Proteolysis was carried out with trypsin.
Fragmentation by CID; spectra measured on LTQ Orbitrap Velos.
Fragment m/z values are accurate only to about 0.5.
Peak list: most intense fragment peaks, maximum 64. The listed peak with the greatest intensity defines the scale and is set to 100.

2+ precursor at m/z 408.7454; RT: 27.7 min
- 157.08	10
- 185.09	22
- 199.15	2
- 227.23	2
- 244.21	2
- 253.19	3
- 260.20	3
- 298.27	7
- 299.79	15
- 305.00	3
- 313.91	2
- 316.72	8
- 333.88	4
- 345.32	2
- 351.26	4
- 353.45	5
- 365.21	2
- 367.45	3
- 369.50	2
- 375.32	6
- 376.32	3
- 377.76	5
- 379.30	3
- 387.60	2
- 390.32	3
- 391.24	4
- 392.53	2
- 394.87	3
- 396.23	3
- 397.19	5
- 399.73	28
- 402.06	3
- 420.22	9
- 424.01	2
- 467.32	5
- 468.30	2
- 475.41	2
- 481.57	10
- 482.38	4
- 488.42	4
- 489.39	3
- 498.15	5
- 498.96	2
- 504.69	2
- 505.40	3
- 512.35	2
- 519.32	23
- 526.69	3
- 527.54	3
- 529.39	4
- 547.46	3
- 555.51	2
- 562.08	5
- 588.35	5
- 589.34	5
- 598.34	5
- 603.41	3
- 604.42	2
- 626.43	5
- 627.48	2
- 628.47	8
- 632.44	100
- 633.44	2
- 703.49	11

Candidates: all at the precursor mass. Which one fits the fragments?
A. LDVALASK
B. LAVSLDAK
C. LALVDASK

C fits best. b and y ions matched to peaks: 5 for A, 4 for B and 11 for C.

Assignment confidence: strong
Assigned peaks:
157.08	a2
185.09	b2
298.27	b3
316.72	y6++
379.30	b4-H2O
399.73	prec-H2O++
420.22	y4
512.35	b5
519.32	y5
632.44	y6
633.44	y6 M+1
703.49	y7